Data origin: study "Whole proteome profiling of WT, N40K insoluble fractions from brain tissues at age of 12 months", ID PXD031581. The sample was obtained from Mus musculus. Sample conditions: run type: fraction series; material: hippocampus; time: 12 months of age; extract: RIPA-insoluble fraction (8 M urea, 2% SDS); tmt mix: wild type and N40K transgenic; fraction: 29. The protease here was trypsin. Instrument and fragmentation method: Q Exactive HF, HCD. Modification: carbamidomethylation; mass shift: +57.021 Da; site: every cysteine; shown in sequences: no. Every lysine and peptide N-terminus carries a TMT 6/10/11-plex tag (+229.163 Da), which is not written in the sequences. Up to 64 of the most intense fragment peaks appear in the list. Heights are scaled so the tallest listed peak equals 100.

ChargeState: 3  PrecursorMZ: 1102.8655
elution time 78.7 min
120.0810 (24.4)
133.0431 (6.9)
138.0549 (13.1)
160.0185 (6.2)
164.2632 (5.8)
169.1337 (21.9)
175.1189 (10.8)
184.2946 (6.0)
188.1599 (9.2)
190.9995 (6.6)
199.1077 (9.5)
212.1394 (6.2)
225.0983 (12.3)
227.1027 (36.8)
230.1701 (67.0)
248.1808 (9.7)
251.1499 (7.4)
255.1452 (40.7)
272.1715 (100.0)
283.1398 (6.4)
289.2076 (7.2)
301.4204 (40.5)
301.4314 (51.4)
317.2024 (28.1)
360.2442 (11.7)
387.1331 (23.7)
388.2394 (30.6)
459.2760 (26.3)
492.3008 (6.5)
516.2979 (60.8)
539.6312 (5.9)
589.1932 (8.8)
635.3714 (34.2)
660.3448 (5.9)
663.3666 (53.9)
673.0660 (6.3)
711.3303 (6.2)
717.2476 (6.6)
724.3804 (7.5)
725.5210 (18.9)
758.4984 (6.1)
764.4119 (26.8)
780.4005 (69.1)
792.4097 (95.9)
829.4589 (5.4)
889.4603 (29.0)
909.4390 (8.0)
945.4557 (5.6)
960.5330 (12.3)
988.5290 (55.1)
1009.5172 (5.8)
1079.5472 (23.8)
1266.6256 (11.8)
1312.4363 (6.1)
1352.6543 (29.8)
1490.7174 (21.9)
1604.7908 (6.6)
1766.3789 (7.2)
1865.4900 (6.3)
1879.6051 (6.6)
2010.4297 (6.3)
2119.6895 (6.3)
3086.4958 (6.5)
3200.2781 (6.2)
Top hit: SAAGFEPVPECSDGAIHSWAVEGPQPEPR
Confidence: high
Formula: C142[13C]4H217N38[15N]O47S
Calculated mass: 3305.5614 Da
Precursor error: +4.0 ppm
Share of listed intensity explained: 73%
Cleavages seen: 14 of 28
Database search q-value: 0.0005
Source protein: Desmoglein-1 (DSG1, Q02413)
Location: 579-607
Peak assignments:
120.0810 (24.4) <F immonium>
133.0431 (6.9) <C(cam) immonium>
138.0549 (13.1) <?>
160.0185 (6.2) <?>
164.2632 (5.8) <?>
169.1337 (21.9) <?>
175.1189 (10.8) <y1>
184.2946 (6.0) <?>
188.1599 (9.2) <?>
190.9995 (6.6) <?>
199.1077 (9.5) <internal EP-CO>
212.1394 (6.2) <?>
225.0983 (12.3) <internal HS>
227.1027 (36.8) <internal EP>
230.1701 (67.0) <intact tag>
248.1808 (9.7) <?>
251.1499 (7.4) <internal IH>
255.1452 (40.7) <y2-NH3>
272.1715 (100.0) <y2>
283.1398 (6.4) <internal GPQ>
289.2076 (7.2) <a1>
301.4204 (40.5) <?>
301.4314 (51.4) <?>
317.2024 (28.1) <b1>
360.2442 (11.7) <a2>
387.1331 (23.7) <internal PEC>
388.2394 (30.6) <b2>
459.2760 (26.3) <b3>
492.3008 (6.5) <?>
516.2979 (60.8) <b4>
539.6312 (5.9) <?>
589.1932 (8.8) <internal PECSD>
635.3714 (34.2) <a5>
660.3448 (5.9) <?>
663.3666 (53.9) <b5>
673.0660 (6.3) <?>
711.3303 (6.2) <?>
717.2476 (6.6) <?>
724.3804 (7.5) <?>
725.5210 (18.9) <?>
758.4984 (6.1) <?>
764.4119 (26.8) <a6>
780.4005 (69.1) <y7>
792.4097 (95.9) <b6>
829.4589 (5.4) <?>
889.4603 (29.0) <b7>
909.4390 (8.0) <y8>
945.4557 (5.6) <?>
960.5330 (12.3) <a8>
988.5290 (55.1) <b8>
1009.5172 (5.8) <?>
1079.5472 (23.8) <y10>
1266.6256 (11.8) <?>
1312.4363 (6.1) <?>
1352.6543 (29.8) <y12>
1490.7174 (21.9) <?>
1604.7908 (6.6) <?>
1766.3789 (7.2) <?>
1865.4900 (6.3) <?>
1879.6051 (6.6) <?>
2010.4297 (6.3) <?>
2119.6895 (6.3) <?>
3086.4958 (6.5) <?>
3200.2781 (6.2) <?>